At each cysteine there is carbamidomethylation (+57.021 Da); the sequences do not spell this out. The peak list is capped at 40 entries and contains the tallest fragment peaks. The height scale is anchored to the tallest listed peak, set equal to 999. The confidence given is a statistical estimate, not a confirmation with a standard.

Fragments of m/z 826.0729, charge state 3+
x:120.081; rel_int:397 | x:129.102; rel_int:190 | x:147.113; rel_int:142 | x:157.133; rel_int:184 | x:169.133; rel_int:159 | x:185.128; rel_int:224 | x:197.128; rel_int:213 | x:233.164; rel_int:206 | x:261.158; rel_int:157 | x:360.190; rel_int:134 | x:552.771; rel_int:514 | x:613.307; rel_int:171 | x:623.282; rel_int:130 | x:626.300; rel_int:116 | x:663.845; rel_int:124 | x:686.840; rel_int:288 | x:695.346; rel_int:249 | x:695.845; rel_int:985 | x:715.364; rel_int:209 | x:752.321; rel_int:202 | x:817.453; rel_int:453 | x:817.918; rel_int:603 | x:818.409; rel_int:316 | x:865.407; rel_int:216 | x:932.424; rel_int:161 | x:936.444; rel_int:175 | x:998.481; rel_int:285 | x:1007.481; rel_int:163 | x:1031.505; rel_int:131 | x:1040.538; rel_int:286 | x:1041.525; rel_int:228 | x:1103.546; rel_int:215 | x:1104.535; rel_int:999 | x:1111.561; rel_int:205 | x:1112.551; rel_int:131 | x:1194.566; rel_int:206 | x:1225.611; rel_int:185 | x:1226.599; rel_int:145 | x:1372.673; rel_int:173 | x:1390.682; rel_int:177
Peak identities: y1 +K (147.11), y2 +N (261.16), y6 (623.28), y7 +E (752.32), y8 +L (865.41), y9 +A (936.44), y10 +A (1007.48), y11 +P (1104.54), y11^2 (552.77), y12^2 +F (626.30), b2 +LA (185.13), b7 (715.36), b10 +PEG (998.48), b11 +I (1111.56), b12 +N (1225.61), b12^2 (613.31), b13 +F (1372.67), b13^2 (686.84), y1-18 (129.10), y11-64 (1040.54), a2 (157.13), imm(F) (120.08)
Match: LAASKEDPEGINFPAALEAM(ox)GSNK
Probability: 99%
Close rivals: none close
Modified residues: oxidation on M20
Calculated mass: 2475.1952 Da
Precursor error: +0.7 ppm
Cleavages seen: 13 of 23
Observed mass: 2475.197 Da
Order not fixed by the main ion series: L1-A2, A3-D7, P8-G10, A19-S22

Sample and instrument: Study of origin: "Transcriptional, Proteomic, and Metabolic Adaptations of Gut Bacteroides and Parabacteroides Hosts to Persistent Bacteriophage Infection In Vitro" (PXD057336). Protease: trypsin. Tandem mass spectra were obtained on Orbitrap Exploris 480 by means of HCD fragmentation.